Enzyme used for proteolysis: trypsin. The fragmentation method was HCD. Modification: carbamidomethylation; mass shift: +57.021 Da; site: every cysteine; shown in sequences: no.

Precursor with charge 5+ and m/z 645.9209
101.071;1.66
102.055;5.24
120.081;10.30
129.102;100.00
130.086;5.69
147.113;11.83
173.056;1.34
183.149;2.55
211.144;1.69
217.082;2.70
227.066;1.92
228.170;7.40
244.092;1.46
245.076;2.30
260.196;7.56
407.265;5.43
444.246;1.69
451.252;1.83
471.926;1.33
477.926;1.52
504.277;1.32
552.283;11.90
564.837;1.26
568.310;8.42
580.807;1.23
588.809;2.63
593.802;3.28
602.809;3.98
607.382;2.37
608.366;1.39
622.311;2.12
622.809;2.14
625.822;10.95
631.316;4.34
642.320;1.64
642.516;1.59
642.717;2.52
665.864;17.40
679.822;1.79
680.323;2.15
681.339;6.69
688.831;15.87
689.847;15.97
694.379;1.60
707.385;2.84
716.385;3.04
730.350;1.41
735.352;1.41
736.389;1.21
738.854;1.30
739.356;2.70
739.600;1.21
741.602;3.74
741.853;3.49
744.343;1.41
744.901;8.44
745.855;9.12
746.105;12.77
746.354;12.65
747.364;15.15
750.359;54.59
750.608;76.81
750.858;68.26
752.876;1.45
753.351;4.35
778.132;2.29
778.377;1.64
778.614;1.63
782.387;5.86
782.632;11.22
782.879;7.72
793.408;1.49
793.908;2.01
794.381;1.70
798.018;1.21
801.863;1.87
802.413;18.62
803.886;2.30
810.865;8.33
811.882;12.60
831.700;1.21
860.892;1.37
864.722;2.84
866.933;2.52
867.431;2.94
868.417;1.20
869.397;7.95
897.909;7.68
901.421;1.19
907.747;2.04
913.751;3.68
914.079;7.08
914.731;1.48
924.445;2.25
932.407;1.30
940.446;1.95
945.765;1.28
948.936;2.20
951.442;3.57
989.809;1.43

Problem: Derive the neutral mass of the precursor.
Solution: 3224.568 Da, from (m/z − 1.00728) × 5.

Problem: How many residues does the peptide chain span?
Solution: The peptide has 28 residues.

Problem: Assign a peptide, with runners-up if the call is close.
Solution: VKPPRPRAPESDTGDEDQDQERDTVFLK
Confidence in the match: 99%

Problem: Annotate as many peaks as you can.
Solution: 147.113: y1, 260.196: y2, 407.265: y3, 607.382: y5, 504.277: y8^2, 568.310: y9^2, 625.822: y10^2, 689.847: y11^2, 747.364: y12^2, 811.882: y13^2, 869.397: y14^2, 897.909: y15^2, 228.170: b2, 564.837: b10^2, 665.864: b12^2, 444.246: b12^3, 716.385: b13^2, 477.926: b13^3, 744.901: b14^2, 802.413: b15^2, 866.933: b16^2, 924.445: b17^2, 940.446: b25^3, 129.102: y1-18, 130.086: y1-17, 681.339: y11-17^2, 738.854: y12-17^2, 860.892: y14-17^2, 211.144: b2-17, 707.385: b13-18^2, 736.389: b14-17^2, 793.408: b15-18^2, 793.908: b15-17^2, 642.320: p-18^5, 642.516: p-17^5, 101.071: imm Q, 102.055: imm E, 120.081: imm F, 642.717: p-17^5 iso1, 867.431: b16^2 iso1

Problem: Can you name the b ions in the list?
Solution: b2, b10, b12, b13, b14, b15, b16, b17 and b25.

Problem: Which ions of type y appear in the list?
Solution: y1, y2, y3, y5, y8, y9, y10, y11, y12, y13, y14 and y15.

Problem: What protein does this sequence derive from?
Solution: Band 4.1-like protein 1 (EPB41L1, Q9H4G0), residues 568 to 595.